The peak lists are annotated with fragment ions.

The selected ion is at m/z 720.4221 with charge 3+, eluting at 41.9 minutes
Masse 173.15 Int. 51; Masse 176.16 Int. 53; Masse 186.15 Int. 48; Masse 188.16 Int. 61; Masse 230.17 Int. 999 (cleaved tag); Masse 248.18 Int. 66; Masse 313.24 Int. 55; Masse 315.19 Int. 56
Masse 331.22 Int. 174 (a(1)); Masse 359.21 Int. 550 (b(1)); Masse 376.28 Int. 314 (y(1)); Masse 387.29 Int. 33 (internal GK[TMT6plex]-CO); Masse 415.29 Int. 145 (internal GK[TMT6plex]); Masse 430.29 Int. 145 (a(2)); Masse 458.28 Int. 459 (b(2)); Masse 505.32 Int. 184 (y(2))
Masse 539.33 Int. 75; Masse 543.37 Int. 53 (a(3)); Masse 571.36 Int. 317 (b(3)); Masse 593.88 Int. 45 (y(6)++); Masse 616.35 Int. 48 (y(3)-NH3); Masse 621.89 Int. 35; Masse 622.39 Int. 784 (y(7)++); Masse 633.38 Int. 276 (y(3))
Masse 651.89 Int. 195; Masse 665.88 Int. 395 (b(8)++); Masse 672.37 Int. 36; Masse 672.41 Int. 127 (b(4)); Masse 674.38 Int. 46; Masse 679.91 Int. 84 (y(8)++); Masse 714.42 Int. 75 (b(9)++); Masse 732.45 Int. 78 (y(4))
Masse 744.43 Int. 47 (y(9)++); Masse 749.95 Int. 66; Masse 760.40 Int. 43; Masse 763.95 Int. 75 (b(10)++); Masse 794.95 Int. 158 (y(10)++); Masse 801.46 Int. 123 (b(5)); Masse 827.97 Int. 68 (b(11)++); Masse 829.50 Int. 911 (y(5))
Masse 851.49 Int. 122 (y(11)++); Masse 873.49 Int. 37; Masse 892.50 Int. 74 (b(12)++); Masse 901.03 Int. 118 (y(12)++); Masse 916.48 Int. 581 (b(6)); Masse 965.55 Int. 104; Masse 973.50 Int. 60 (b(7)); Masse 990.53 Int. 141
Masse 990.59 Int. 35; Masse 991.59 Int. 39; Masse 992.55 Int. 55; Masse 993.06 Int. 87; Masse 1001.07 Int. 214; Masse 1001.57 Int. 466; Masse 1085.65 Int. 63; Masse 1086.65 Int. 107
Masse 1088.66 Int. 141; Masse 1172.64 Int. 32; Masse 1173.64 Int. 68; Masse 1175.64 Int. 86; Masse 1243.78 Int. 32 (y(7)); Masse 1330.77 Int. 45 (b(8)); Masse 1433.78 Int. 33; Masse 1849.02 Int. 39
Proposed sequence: [TMT6plex]-EVITEDGK[TMT6plex]PVQEK[TMT6plex] (0.99)
Modified residues: a TMT 6/10/11-plex tag on the N-terminus, a TMT 6/10/11-plex tag on K8 and a TMT 6/10/11-plex tag on K13
Precursor mass error: -0.4 ppm
Intensity explained: 75%
Bonds covered: 12 of 12
Protein match: Titin (sls, Q9I7U4)
Protein positions: 14484-14496
Taxon: Drosophila melanogaster
Order not fixed by the main ion series: none

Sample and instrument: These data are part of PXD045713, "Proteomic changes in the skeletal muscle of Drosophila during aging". Sample: Drosophila melanogaster. Conditions of this sample: run type: fraction series; strain: w1118; material: thorax (skeletal muscle), male; mixed conditions: age 1 week and 8 weeks; fraction: 6. Enzymatic digestion was performed using trypsin. Instrument and fragmentation method: Orbitrap Fusion, HCD.